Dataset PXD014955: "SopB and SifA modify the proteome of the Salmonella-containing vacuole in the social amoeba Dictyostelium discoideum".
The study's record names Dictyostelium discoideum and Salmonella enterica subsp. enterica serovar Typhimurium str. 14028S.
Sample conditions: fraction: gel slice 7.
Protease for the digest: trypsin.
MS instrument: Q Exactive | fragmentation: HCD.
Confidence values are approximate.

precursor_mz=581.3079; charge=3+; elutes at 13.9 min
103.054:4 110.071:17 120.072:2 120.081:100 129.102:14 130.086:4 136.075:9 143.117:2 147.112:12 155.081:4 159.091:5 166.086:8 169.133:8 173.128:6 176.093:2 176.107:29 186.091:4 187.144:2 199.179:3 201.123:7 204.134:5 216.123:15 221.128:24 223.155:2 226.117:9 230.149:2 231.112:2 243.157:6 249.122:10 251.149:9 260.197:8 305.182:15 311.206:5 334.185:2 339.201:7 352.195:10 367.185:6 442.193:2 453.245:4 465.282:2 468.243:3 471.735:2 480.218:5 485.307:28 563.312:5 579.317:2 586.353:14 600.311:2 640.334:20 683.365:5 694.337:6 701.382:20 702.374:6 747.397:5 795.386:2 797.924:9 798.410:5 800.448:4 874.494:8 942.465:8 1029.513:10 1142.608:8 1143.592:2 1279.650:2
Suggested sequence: FTTIHLNDVDTPGAIK
Confidence in the match: almost certain, 99%
Modifications: none | Cleavages seen: 11 of 15 | Protein match: CYFIP-related Rac1 interactor homolog (cyri, Q8T2H0) | Organism: Dictyostelium discoideum | Order taken from the database: T3-I4, N7-D8, P12-A14
Matched peaks: imm. H = 110.071 | imm. F = 120.081 | y1-H2O = 129.102 | y1-NH3 = 130.086 | y1 = 147.112 | int. PG = 155.081 | a2 = 221.128 | int. IH-CO = 223.155 | int. PGA = 226.117 | b2-H2O = 231.112 | y5++ = 243.157 | b2 = 249.122 | int. IH = 251.149 | y2 = 260.197 | int. TIH-H2O = 334.185 | int. PGAI = 339.201 | int. TIH = 352.195 | int. TTIH = 453.245 | int. TIHL = 465.282 | b8++ = 471.735 | int. HLND = 480.218 | y5 = 485.307 | y6 = 586.353 | b5 = 600.311 | y12++ = 640.334 | y7-H2O = 683.365 | y7 = 701.382 | y14++ = 747.397 | y15++ = 797.924 | b15++ = 798.410 | y8 = 800.448 | b8 = 942.465 | y10 = 1029.513 | y11 = 1142.608 | y12 = 1279.650